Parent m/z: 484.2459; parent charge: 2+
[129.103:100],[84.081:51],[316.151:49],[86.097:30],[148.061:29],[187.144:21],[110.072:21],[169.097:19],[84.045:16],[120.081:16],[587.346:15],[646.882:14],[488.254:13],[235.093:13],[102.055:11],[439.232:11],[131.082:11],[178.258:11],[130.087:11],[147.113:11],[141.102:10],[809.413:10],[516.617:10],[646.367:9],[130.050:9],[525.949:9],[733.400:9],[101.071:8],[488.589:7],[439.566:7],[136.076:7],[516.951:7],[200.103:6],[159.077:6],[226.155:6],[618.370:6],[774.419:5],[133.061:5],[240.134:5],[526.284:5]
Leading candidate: SAFRALSSE [99%]
Modifications: none
Backbone bonds with an ion: 4 of 8
Source protein: Spectrin alpha chain, non-erythrocytic 1 (SPTAN1, Q13813)
Species: Homo sapiens
Observed mass: 966.477 Da
Peak identities: 84.045 Imm-E-H2O; 86.097 Imm-L/I; 102.055 Imm-E; 120.081 Imm-F; 130.050 y1-H2O; 131.082 a2; 148.061 y1; 159.077 b2; 235.093 y2; 618.370 a6; 646.367 b6; 733.400 b7; 809.413 y7

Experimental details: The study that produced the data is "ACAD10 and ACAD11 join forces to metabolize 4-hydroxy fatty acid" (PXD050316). The biological source of the sample is Homo sapiens. HA/SBP-tagged ACAD10 affinity-purified from HepG2 lysate with anti-HA or streptavidin beads; S-Trap digestion with trypsin/LysC; nano-LC reversed-phase C18 gradient; Orbitrap Fusion Lumos DDA with HCD, Orbitrap MS1/MS2; Proteome Discoverer Sequest search. Experimental condition: material: cell lysate affinity pull-down; extract: anti-HA pull-down. Data were collected with HCD fragmentation on Orbitrap Fusion Lumos.